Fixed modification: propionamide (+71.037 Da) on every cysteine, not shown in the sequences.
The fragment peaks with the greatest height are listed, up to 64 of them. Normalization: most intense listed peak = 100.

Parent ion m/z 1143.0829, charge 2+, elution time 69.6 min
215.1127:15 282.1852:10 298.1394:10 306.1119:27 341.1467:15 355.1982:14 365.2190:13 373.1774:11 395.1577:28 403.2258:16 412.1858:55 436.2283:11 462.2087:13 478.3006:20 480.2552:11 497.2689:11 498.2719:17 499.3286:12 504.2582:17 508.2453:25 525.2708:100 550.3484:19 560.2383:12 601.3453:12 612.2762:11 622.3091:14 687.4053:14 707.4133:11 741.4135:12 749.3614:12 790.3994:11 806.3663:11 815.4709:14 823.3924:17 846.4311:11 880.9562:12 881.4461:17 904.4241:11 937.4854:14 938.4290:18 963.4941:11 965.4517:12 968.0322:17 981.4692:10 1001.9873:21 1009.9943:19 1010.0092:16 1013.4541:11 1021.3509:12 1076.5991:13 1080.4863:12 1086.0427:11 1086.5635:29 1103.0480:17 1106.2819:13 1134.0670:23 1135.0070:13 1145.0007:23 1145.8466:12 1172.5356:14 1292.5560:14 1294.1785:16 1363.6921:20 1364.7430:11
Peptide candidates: {"NPEALPSNTGEVNFQSGIIAAR": 0.90}
Chemical formula: C98H157N29O34
Precursor mass error: +2.8 ppm
Share of listed intensity explained: 37%
Cleavages seen: 10 of 21
Taxon: Homo sapiens
Precursor neutral mass: 2284.151 Da
Specificity: one end was not made by the enzyme
Stretches of unproven order: P2-E3, S7-N8, T9-G10, E11-V12, N13-F14, S16-R22
Peak assignments:
215.1127 15 ?
282.1852 10 ?
298.1394 10 internal PEA
306.1119 27 ?
341.1467 15 b3
355.1982 14 ?
365.2190 13 ?
373.1774 11 ?
395.1577 28 b4-NH3
403.2258 16 ?
412.1858 55 b4
436.2283 11 ?
462.2087 13 ?
478.3006 20 ?
480.2552 11 ?
497.2689 11 a5
498.2719 17 ?
499.3286 12 ?
504.2582 17 ?
508.2453 25 b5-NH3
525.2708 100 b5
550.3484 19 ?
560.2383 12 ?
601.3453 12 ?
612.2762 11 ?
622.3091 14 b6
687.4053 14 y7
707.4133 11 ?
741.4135 12 ?
749.3614 12 ?
790.3994 11 ?
806.3663 11 b8-NH3
815.4709 14 y8
823.3924 17 b8
846.4311 11 ?
880.9562 12 y17²⁺
881.4461 17 ?
904.4241 11 ?
937.4854 14 y18²⁺
938.4290 18 ?
963.4941 11 ?
965.4517 12 ?
968.0322 17 ?
981.4692 10 b10
1001.9873 21 ?
1009.9943 19 ?
1010.0092 16 ?
1013.4541 11 ?
1021.3509 12 ?
1076.5991 13 y10
1080.4863 12 ?
1086.0427 11 y21²⁺
1086.5635 29 ?
1103.0480 17 ?
1106.2819 13 ?
1134.0670 23 prec-H2O²⁺
1135.0070 13 ?
1145.0007 23 ?
1145.8466 12 ?
1172.5356 14 ?
1292.5560 14 ?
1294.1785 16 ?
1363.6921 20 ?
1364.7430 11 ?

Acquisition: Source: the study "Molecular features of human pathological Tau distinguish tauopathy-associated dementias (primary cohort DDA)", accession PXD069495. Sample: Homo sapiens. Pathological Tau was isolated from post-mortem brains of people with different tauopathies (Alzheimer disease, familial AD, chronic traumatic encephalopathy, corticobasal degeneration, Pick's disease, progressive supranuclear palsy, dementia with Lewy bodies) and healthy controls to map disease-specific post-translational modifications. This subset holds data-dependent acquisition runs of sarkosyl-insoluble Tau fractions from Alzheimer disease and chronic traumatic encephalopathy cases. The sample: material: cerebral cortex; clinical group: Alzheimer disease; extract: sarkosyl-insoluble fraction. Protease: trypsin. The instrument in this experiment was timsTOF Pro.